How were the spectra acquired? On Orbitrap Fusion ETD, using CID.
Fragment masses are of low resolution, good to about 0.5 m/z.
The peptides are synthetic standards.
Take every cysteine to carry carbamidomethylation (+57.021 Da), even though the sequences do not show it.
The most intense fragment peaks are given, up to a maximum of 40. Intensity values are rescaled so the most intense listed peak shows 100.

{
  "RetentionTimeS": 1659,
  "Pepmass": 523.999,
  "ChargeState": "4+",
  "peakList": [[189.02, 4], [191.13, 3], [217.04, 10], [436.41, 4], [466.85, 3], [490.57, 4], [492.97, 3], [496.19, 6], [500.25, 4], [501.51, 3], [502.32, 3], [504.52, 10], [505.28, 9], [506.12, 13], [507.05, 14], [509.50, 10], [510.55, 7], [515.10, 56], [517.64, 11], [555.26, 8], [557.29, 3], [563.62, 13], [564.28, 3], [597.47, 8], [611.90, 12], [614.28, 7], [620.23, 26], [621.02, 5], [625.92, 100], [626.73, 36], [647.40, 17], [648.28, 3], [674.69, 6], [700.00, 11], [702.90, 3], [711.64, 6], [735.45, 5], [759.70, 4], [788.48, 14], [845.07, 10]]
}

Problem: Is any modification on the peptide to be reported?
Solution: No modification to report.

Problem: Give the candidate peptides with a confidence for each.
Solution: SESTLGPQALELEHCHER (99%)

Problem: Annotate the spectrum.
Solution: y8++ 555.26, y9++ 611.90, y10++ 647.40, y11++ 711.64, y12+++ 507.05, y13++ 788.48, y14++ 845.07, y14+++ 563.62, b2+ 217.04, b9++ 436.41, b10++ 492.97, b5-H2O+ 500.25, a2+ 189.02, y15+++ or b16+++ 597.47

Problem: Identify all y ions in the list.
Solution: y8, y9, y10, y11, y12, y13 and y14.